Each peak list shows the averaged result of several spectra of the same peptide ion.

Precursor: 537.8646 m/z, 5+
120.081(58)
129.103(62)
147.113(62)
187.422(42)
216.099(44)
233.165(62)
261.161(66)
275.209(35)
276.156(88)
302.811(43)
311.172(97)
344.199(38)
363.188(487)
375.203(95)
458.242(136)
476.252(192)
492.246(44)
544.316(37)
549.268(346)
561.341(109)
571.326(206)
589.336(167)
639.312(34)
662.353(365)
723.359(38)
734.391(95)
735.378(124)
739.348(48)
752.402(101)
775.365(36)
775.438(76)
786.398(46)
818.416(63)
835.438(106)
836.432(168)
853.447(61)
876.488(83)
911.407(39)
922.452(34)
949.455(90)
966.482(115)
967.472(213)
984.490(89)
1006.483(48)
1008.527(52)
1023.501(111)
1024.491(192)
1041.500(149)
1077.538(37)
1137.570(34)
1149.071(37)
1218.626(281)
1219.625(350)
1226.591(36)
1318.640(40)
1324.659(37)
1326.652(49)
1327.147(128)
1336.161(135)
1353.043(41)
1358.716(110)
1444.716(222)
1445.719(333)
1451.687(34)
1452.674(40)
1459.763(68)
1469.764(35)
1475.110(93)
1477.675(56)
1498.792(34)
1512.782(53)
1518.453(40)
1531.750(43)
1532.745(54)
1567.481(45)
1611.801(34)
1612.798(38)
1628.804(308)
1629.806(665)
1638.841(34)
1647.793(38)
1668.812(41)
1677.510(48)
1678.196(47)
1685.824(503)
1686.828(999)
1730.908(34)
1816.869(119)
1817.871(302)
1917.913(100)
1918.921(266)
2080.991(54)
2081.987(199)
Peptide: FLNTLYTMGPSPEPNM(ox)TILWSEK (prob. 85%); else FLNTLYTMGP(ox)SPEPNMTILWSEK (prob. 5%)
Localization is not certain.
Mods: oxidation on M16; Molecular formula: C122H185N27O37S2; Explained intensity: 34%; Protein: Formate acetyltransferase 1 (pflB, P09373); Organism: Escherichia coli; Residues the ladder does not order: F1-L2, P10-E13, N15-M16
Peak labels (first sequence):
147.113	y1+
276.156	y2+
363.188	y3+
549.268	y4+
662.353	y5+
775.438	y6+
876.488	y7+
1137.570	y9+
261.161	b2+
375.203	b3+
476.252	b4+
589.336	b5+
752.402	b6+
853.447	b7+
984.490	b8+
1041.500	b9+
1451.687	b13+
129.103	y1-H2O+
458.242	b4-H2O+
571.326	b5-H2O+
734.391	b6-H2O+
735.378	b6-NH3+
835.438	b7-H2O+
966.482	b8-H2O+
1024.491	b9-NH3+
233.165	a2+
561.341	a5+
492.246	int NTLY
120.081	immonium F
1452.674	b13+ 13C

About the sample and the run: Species sampled: Escherichia coli. Fragmentation was carried out by HCD.